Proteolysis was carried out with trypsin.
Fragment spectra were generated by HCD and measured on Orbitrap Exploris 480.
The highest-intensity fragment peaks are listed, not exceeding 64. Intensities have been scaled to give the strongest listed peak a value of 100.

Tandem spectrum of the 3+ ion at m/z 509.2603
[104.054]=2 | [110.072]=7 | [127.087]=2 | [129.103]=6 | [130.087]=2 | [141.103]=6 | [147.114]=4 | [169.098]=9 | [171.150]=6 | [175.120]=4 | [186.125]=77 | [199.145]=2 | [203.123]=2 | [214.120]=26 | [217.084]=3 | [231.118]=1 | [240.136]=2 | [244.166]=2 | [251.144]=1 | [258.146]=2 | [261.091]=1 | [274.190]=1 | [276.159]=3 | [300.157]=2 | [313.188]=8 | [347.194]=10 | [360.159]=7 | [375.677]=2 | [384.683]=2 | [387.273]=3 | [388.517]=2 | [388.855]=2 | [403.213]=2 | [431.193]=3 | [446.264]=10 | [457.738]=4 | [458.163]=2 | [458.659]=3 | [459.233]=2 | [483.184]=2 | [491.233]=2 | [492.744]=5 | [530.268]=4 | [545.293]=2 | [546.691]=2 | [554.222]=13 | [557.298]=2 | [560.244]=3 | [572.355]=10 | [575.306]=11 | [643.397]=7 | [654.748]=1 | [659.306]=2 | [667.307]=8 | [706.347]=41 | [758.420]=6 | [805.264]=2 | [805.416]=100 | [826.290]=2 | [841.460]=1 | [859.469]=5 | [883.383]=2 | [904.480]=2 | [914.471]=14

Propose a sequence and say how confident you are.
HTDEAITDAGQIVR (near certain, 99%)

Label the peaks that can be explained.
b5 (554.222), y5 (572.355), b6 (667.307), Imm-H (110.072), y6 (643.397), y7 (758.420), y8 (859.469), y1 (175.120), y3 (387.273), b4 (483.184), b8 (883.383), b7 2+ (384.683), b7-H2O 2+ (375.677), y8-H2O (841.460), y2 (274.190)
Probable co-eluting peptide: NVVMEVAEK, 2+, precursor 509.77. Ions: y1 (147.114), b2 (214.120), y2 (276.159), b3 (313.188), y3 (347.194), y4 (446.264), y5 (575.306), y6 (706.347), y7 (805.416), y8 (904.480)